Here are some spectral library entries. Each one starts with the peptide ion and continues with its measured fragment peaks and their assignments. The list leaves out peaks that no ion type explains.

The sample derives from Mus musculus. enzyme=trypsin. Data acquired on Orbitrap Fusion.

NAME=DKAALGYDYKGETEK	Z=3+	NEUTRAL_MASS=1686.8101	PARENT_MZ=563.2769
[147.114, 466] = y1
[185.093, 330] = b4-NH3++
[226.120, 664] = b2-H2O
[297.158, 272] = b3-H2O
[315.170, 354] = b3
[336.123, 264] = internal GYD
[427.722, 758] = y7++
[595.277, 391] = y10++
[595.777, 483] = y10++ isotope
[651.820, 767] = y11++
[687.342, 731] = y12++
[691.368, 430] = y6
[722.859, 999] = y13++
[834.408, 464] = b8
[854.429, 519] = y7
[969.460, 621] = y8
[1189.552, 509] = y10
ID confidence: confident, 99%

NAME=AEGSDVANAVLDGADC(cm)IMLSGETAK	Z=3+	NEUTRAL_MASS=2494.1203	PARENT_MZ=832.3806
[201.087, 53] = b2
[218.150, 48] = y2
[244.094, 73] = internal DGA
[286.141, 62] = internal DVA
[319.199, 175] = y3
[359.121, 92] = internal DGAD
[442.159, 46] = b5-H2O
[448.242, 52] = y4
[505.264, 413] = y5
[541.229, 116] = b6-H2O
[559.241, 112] = b6
[592.297, 730] = y6
[630.276, 89] = b7
[705.382, 656] = y7
[727.295, 70] = b8-NH3
[744.320, 95] = b8
[797.345, 60] = b9-H2O
[798.336, 135] = b9-NH3
[815.357, 228] = b9
[818.411, 61] = y8-H2O
[836.422, 999] = y8
[896.415, 87] = b10-H2O
[897.405, 115] = b10-NH3
[914.426, 297] = b10
[949.506, 262] = y9
[1010.487, 55] = b11-NH3
[1027.512, 109] = b11
[1110.522, 182] = y10
[1142.537, 84] = b12
[1199.559, 58] = b13
[1225.548, 287] = y11
[1353.610, 95] = y13
[1385.620, 105] = b15
[1468.633, 105] = y14
[1546.640, 108] = b16
[1581.718, 57] = y15
ID confidence: confident, 99%

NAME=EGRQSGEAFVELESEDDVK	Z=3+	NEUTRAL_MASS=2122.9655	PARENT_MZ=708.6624
[246.181, 201] = y2
[408.190, 171] = b8++
[476.239, 203] = y4
[595.787, 167] = b11++
[692.316, 565] = y6
[744.339, 349] = b7
[803.344, 211] = y7-H2O
[815.374, 569] = b8
[821.360, 539] = y7
[934.446, 869] = y8
[962.445, 999] = b9
[1061.519, 239] = b10
[1063.491, 705] = y9
[1190.555, 340] = b11
ID confidence: confident, 99%

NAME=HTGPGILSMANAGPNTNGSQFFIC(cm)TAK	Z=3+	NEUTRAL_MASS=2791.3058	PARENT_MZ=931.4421
[212.104, 185] = internal PN
[239.115, 200] = b2
[313.152, 120] = internal PNT
[319.199, 189] = y3
[480.216, 849] = y4
[483.251, 137] = b10++
[563.299, 258] = b6
[575.792, 185] = b12++
[593.301, 358] = y5
[676.383, 323] = b7
[740.370, 415] = y6
[745.404, 239] = b8-H2O
[763.413, 200] = b8
[784.370, 283] = y14-H2O++
[784.865, 526] = y14-NH3++
[793.376, 321] = y14++
[813.379, 215] = y15-NH3++
[821.892, 135] = y15++
[876.443, 155] = b9-H2O
[887.438, 483] = y7
[894.453, 269] = b9
[965.494, 372] = b10
[1015.499, 230] = y8
[1079.536, 449] = b11
[1102.530, 261] = y9
[1122.576, 130] = a12
[1132.560, 139] = b12-H2O
[1133.555, 143] = b12-NH3
[1150.573, 692] = b12
[1159.553, 622] = y10
[1189.586, 193] = b13-H2O
[1190.575, 235] = b13-NH3
[1207.596, 999] = b13
[1273.597, 523] = y11
[1374.647, 276] = y12
[1585.738, 239] = y14
[1642.758, 206] = y15
ID confidence: confident, 99%